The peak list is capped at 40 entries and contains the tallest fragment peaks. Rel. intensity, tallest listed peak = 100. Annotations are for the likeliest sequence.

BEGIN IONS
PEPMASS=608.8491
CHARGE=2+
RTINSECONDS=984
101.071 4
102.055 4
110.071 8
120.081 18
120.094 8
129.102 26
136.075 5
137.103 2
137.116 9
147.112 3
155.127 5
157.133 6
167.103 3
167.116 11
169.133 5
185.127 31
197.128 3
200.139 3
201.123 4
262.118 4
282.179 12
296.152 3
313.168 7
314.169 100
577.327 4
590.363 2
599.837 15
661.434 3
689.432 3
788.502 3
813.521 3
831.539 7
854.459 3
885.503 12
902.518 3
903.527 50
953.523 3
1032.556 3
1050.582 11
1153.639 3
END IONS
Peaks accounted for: y1 +R[+10.0083] at 185.127; y2 +E at 314.169; y7 at 854.459; y8 +V at 953.523; y9 +P at 1050.582; b5 at 590.363; b6 +V at 689.432; b7 +V at 788.502; b8 +D at 903.527; y1-H2O at 167.116; a6 at 661.434; parent-H2O²⁺ at 599.837; PV-CO internal at 169.133; PV internal at 197.128; imm. Q at 101.071; imm. E at 102.055
Ranking:
- R[+10.0083]PVVQVVDER[+10.0083]: confident
Monoisotopic mass: 1215.6839 Da | Bonds covered: 8 of 9 | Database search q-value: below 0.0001 | Species: Homo sapiens | Residues the ladder does not order: V4-Q5

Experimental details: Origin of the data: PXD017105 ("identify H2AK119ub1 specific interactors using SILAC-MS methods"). Sample species: Homo sapiens. The sample: strain: HEK293T; material: nuclear extract pull-down; extract: mononucleosome pull-down, in-gel digest; bait: H2AK119ub1 mononucleosome and unmodified H2A mononucleosome mixed. Protein cleavage by trypsin. Instrument and fragmentation method: Q Exactive, HCD.